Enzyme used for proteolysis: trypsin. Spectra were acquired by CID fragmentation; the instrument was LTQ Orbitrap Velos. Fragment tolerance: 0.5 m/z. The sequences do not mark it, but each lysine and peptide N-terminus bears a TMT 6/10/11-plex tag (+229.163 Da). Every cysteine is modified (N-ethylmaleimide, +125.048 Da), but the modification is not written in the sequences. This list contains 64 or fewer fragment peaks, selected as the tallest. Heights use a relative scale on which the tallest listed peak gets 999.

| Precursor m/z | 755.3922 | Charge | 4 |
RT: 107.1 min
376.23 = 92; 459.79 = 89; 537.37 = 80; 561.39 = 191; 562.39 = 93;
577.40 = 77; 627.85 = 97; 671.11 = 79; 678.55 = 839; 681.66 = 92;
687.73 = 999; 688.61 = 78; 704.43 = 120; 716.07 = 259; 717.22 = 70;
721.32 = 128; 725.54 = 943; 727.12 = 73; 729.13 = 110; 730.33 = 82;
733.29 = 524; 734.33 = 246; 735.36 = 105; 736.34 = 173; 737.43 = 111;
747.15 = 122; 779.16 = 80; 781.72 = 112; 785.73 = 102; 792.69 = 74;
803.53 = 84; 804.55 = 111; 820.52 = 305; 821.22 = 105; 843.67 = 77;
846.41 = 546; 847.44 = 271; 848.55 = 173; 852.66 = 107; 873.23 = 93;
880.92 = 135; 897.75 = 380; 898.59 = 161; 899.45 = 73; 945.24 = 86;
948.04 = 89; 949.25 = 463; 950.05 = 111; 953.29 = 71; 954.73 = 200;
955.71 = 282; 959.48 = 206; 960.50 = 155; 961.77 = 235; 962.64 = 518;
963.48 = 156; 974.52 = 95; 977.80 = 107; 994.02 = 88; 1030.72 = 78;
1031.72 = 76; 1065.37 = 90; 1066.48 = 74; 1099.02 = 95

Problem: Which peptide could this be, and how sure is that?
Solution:
#1 VFCMTEEELKEHLLGDSAIDR (0.99)

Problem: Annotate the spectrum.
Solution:
* 561.39 = y(5)+
* 562.39 = y(5)+ iso1
* 687.73 = b(12)+++
* 704.43 = b(3)+
* 733.29 = y(7)+
* 734.33 = y(7)+ iso1
* 820.52 = b(16)+++
* 846.41 = y(8)+
* 847.44 = y(8)+ iso1
* 897.75 = b(10)++ or y(20)+++
* 949.25 = b(20)+++
* 959.48 = y(9)+
* 960.50 = y(9)+ iso1
* 977.80 = y(15)++
* 1030.72 = b(12)++
* 1065.37 = b(6)+
* 1066.48 = b(6)+ iso1

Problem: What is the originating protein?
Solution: Actin-histidine N-methyltransferase (Setd3, Q91WC0), residues 387 to 407.

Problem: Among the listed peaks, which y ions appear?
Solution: y5, y7, y8, y9 and y15.

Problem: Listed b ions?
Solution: b3, b6, b12, b16 and b20.